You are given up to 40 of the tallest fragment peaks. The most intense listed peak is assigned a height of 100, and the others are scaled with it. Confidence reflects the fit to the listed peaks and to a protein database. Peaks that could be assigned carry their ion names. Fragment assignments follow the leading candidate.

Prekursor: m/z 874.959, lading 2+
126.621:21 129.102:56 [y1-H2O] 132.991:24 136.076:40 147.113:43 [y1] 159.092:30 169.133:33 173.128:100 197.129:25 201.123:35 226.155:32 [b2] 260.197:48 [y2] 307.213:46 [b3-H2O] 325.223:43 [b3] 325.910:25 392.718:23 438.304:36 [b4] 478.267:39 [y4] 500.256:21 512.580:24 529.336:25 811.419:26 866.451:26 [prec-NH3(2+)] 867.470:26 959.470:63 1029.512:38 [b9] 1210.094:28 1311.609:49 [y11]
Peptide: KPVIC(cam)ATQMLESMIK
Posterior probability: 99%
Other candidates: nothing close
Molecular formula: C75H133N19O22S3
Theoretical neutral mass: 1747.9035 Da
Bond coverage: 7 of 14
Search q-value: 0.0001
Protein match: Pyruvate kinase PKM (PKM, P14618)
Location: 322-336
Precursor neutral mass: 1747.903 Da
Specificity: one end was not made by the enzyme
Order taken from the database: K1-P2, C5-M9, L10-E11, S12-M13

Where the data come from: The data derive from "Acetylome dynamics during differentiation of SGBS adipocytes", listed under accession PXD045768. This one is from Homo sapiens. Experimental condition: strain: SGBS; material: differentiating adipocytes (cells); treatment: adipogenic differentiation; extract: acetyl-lysine immunoaffinity enriched peptides. Protein digestion was performed with trypsin. The instrument was Q Exactive HF.